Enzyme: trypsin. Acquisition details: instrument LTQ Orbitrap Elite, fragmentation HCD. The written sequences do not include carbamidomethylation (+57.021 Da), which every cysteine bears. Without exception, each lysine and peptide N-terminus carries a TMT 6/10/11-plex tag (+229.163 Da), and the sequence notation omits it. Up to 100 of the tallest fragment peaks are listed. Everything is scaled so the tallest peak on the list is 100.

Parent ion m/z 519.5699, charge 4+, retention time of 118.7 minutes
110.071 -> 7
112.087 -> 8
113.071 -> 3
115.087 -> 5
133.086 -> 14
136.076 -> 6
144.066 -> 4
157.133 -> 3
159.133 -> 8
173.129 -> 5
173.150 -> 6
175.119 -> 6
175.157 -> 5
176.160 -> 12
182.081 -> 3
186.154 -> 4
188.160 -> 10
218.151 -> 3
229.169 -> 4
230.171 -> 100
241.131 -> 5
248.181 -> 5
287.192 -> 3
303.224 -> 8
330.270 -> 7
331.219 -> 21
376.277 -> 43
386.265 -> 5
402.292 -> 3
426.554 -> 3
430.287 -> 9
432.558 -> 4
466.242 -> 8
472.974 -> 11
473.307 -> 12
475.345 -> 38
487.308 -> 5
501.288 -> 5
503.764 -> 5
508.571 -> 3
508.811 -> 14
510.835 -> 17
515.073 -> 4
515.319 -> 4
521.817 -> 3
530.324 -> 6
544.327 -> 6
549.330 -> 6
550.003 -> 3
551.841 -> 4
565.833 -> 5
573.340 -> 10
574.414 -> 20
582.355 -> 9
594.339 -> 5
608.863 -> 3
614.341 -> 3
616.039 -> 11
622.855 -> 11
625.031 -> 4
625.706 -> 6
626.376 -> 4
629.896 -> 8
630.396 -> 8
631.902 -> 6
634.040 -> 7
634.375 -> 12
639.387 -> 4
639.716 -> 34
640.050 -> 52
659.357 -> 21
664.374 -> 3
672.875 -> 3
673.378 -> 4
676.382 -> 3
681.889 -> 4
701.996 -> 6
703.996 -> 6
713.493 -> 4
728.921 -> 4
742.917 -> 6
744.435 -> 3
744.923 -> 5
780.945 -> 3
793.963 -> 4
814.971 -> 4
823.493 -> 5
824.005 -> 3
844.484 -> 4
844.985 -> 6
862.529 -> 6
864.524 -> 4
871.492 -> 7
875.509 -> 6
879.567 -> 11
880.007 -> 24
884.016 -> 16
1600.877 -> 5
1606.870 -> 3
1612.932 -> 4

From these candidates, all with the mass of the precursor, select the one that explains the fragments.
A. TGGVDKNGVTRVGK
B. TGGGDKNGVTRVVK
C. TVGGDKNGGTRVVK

(C)
Matched b and y fragment ions: 11 for A, 8 for B and 20 for C.

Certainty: 0.99
Identified fragments:
* 112.087 = Imm-R-NH3
* 230.171 = tag ion
* 303.224 = a1
* 331.219 = b1
* 376.277 = y1
* 402.292 = a2
* 430.287 = b2
* 472.974 = y9+++
* 473.307 = y7++
* 475.345 = y2
* 487.308 = b3
* 501.288 = b11+++
* 508.811 = b6++
* 515.073 = precursor-H2O++++
* 515.319 = precursor-H2O++++ isotope
* 521.817 = y8-NH3++
* 530.324 = y8++
* 544.327 = b4
* 549.330 = y12+++
* 565.833 = b7++
* 574.414 = y3
* 582.355 = y13+++
* 594.339 = b8++
* 614.341 = b9-NH3++
* 622.855 = b9++
* 659.357 = b5
* 664.374 = b10-H2O++
* 673.378 = b10++
* 713.493 = y4-NH3
* 742.917 = b11-NH3++
* 823.493 = y12++